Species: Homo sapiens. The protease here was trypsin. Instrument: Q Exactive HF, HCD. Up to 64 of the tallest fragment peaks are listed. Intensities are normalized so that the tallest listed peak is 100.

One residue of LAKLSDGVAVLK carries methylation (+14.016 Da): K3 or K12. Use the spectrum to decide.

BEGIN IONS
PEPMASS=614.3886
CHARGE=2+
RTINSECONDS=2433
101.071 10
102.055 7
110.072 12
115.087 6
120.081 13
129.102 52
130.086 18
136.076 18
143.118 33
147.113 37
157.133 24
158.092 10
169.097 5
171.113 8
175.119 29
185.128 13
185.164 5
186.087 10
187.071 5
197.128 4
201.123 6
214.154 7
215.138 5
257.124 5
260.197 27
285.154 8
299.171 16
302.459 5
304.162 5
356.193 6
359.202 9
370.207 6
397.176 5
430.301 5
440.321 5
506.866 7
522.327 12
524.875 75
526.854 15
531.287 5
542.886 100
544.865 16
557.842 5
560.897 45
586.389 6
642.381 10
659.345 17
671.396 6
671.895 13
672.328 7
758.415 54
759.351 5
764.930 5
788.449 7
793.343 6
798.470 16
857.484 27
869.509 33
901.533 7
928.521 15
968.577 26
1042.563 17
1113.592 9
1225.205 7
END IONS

It is on K3, making the peptide LAK[+14.0157]LSDGVAVLK. With the modification on K3 there is a fit to y1 at 147.113, y2 at 260.197 and b9 at 869.509; with it on K12 there is not.

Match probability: 90%
Assignments:
- 129.102: y1-H2O
- 130.086: y1-NH3
- 147.113: y1
- 157.133: a2
- 185.128: b2
- 260.197: y2
- 430.301: y4
- 440.321: b4
- 522.327: y10^2
- 557.842: y11^2
- 586.389: y6
- 642.381: b6
- 788.449: y8
- 798.470: b8
- 869.509: b9
- 901.533: y9
- 968.577: b10